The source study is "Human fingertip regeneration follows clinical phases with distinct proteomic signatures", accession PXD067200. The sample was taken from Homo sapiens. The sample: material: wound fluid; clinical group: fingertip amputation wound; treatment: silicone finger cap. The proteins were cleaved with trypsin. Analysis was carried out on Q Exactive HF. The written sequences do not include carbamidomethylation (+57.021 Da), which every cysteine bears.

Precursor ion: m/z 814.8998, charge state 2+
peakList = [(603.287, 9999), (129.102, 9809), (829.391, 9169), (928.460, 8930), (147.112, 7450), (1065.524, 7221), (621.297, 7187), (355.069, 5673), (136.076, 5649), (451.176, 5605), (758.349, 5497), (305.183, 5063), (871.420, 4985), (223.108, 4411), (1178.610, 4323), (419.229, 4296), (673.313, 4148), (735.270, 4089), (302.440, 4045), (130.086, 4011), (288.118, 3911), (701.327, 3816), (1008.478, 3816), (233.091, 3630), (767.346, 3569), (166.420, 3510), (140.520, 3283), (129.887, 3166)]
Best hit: YSAELHVAHW(ox)NSAK 90%
Mods: oxidation on W10 | Formula: C73H105N21O22 | Monoisotopic mass: 1627.7743 Da | Error: +6.6 ppm | Matched intensity: 79% | Bonds covered: 9 of 13 | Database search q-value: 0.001 | Taxon: Homo sapiens
Ions assigned: 603.287 = y5-H2O, 129.102 = y1-H2O, 829.391 = y7, 928.460 = y8, 147.112 = y1, 1065.524 = y9, 621.297 = y5, 136.076 = imm Y, 451.176 = b4, 758.349 = y6, 305.183 = y3, 871.420 = b8, 223.108 = a2, 1178.610 = y10, 419.229 = y4, 130.086 = y1-NH3, 288.118 = internal SAE, 701.327 = b6, 1008.478 = b9, 233.091 = b2-H2O